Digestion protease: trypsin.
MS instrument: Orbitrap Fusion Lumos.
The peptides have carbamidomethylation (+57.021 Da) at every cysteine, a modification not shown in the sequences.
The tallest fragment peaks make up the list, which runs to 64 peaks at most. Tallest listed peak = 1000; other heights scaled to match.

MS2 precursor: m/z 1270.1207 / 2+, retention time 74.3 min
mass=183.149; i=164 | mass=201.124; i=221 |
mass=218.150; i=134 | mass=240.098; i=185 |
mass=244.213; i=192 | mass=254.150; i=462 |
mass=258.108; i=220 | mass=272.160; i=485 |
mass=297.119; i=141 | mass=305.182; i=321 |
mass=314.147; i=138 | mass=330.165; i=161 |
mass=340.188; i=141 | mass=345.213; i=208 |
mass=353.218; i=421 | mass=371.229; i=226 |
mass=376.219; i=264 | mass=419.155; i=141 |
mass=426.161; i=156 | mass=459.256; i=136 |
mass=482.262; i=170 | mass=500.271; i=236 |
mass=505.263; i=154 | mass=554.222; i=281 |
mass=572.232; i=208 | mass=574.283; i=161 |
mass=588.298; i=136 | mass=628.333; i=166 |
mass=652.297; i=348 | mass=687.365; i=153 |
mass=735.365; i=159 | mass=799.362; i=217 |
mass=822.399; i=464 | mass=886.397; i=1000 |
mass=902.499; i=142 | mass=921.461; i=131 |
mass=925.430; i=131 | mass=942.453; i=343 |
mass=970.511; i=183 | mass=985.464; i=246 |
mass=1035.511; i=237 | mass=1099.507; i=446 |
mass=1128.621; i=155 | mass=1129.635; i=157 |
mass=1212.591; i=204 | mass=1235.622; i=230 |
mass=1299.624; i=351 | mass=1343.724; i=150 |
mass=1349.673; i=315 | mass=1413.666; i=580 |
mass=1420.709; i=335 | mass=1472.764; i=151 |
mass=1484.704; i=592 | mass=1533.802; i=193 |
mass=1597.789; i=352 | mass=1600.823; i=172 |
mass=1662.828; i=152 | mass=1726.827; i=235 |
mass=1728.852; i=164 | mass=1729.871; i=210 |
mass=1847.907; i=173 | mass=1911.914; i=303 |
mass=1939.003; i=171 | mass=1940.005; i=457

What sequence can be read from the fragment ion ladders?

A neutral mass of 2538.227 Da follows from the precursor at m/z 1270.1207 with charge 2+.

y-ion ladder, read starting at the C-terminus, from H2O plus a proton (19.018):
y2 218.150: +199.132 = maybe A + K; order not shown
y3 305.182: +87.032 = S
y4 376.219: +71.037 = A
y5 505.263: +129.044 = E
y6 652.297: +147.034 = M(+15.99)
y7 799.362: +147.065 = F
y8 886.397: +87.035 = S
y9 985.464: +99.067 = V
y10 1099.507: +114.043 = N
y11 1212.591: +113.084 = L/I
y12 1299.624: +87.033 = S
y13 1413.666: +114.042 = N
y14 1484.704: +71.038 = A
y15 1597.789: +113.085 = L/I
y16 1726.827: +129.038 = E
y18 1911.914: +185.087 = maybe A + N, or G + Q; order not shown
MH+ minus the last y ion: 627.32 = an unread stretch

b series, read from the N-terminus, beginning at a proton (1.007):
b ion 272.160: +271.153 = an unread stretch
b ion 371.229: +99.069 = V
b ion 500.271: +129.042 = E
b ion 628.333: +128.062 = Q
b ion 942.453: +314.120 = maybe Q + W; order not shown

Combined: <271.153>VEQ<185.087>ELANSLNVSFM[Oxidation]EAS<199.132>. These steps give only the mass of each gap. L = Leu or Ile.

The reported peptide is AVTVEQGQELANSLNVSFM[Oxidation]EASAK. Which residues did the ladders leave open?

271.153 = AVT (calculated 271.153)
185.087 = GQ (calculated 185.080)
199.132 = AK (calculated 199.132)
Total: 2538.227 Da calculated, 2538.227 Da from the precursor.

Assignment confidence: 99%
Fragment ions: 201.12 (y2-NH3); 218.15 (y2); 240.10 (internal EQ-H2O); 254.15 (b3-H2O); 258.11 (internal EQ); 272.16 (b3); 305.18 (y3); 314.15 (internal QGQ); 330.17 (internal TVE); 353.22 (b4-H2O); 371.23 (b4); 376.22 (y4); 482.26 (b5-H2O); 500.27 (b5); 505.26 (y5); 588.30 (y6-CH4SO); 628.33 (b6); 652.30 (y6); 735.37 (y7-CH4SO); 799.36 (y7); 822.40 (y8-CH4SO); 886.40 (y8); 921.46 (y9-CH4SO); 925.43 (b9-NH3); 942.45 (b9); 985.46 (y9); 1035.51 (y10-CH4SO); 1099.51 (y10); 1212.59 (y11); 1235.62 (y12-CH4SO); 1299.62 (y12); 1349.67 (y13-CH4SO); 1413.67 (y13); 1420.71 (y14-CH4SO); 1484.70 (y14); 1597.79 (y15); 1662.83 (y16-CH4SO); 1726.83 (y16); 1847.91 (y18-CH4SO); 1911.91 (y18)